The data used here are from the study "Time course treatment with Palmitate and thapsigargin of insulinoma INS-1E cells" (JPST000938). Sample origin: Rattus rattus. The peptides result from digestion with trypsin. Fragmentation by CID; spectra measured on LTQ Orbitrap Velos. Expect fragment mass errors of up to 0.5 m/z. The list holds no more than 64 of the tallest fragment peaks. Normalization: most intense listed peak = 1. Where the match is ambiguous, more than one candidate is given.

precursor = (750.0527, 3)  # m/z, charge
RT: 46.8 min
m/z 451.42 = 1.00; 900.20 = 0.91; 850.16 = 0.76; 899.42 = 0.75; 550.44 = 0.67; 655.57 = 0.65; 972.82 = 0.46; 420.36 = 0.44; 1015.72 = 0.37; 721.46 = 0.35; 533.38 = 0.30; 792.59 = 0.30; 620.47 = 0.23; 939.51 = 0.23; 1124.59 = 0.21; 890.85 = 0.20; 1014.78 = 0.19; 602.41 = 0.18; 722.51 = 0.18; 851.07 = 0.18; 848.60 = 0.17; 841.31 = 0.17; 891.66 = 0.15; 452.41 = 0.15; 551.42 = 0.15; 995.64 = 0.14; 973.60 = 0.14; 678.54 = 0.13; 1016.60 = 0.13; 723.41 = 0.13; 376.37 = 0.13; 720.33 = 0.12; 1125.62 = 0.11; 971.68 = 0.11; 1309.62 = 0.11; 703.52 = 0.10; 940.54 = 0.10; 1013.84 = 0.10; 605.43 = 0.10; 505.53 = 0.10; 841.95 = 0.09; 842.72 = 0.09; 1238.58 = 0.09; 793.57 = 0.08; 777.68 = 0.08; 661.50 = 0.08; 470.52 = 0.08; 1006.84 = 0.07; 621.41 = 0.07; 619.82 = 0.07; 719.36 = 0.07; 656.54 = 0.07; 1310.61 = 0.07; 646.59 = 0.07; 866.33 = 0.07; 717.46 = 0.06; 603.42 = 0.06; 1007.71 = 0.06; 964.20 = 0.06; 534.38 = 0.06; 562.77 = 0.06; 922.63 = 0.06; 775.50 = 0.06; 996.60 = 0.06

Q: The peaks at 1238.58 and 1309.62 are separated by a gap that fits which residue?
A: The interval measures 71.04 and matches alanine (A), residue mass 71.04.

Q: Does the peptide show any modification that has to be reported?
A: Yes. To be listed: an iTRAQ 8-plex tag on the N-terminus, oxidation on M10 and an iTRAQ 8-plex tag on K14.

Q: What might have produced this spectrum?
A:
* [+304.2054]-ATQQDFENAM[+15.9949]NQVK[+304.2054] 99%

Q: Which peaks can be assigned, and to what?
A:
m/z 376.37: b1
m/z 451.42: y1
m/z 452.41: y1 M+1
m/z 470.52: y5^2
m/z 533.38: y2-17
m/z 534.38: y2-17 M+1
m/z 550.44: y2
m/z 551.42: y2 M+1
m/z 605.43: b3
m/z 619.82: b8^2
m/z 646.59: b9-18^2
m/z 655.57: b9^2
m/z 661.50: y3-17
m/z 678.54: y3
m/z 775.50: y4-17
m/z 792.59: y4
m/z 793.57: y4 M+1
m/z 848.60: b5
m/z 850.16: b12^2
m/z 899.42: b13^2
m/z 922.63: y5-17
m/z 939.51: y5
m/z 940.54: y5 M+1
m/z 995.64: b6
m/z 996.60: b6 M+1
m/z 1124.59: b7 or y7
m/z 1238.58: b8
m/z 1309.62: b9
m/z 1310.61: b9 M+1

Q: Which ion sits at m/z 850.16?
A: m/z 850.16 is labelled b12^2, which refers to the first 12 residues (ATQQDFENAMNQ), charge 2+.

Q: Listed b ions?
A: b1, b3, b5, b6, b8, b9, b12 and b13.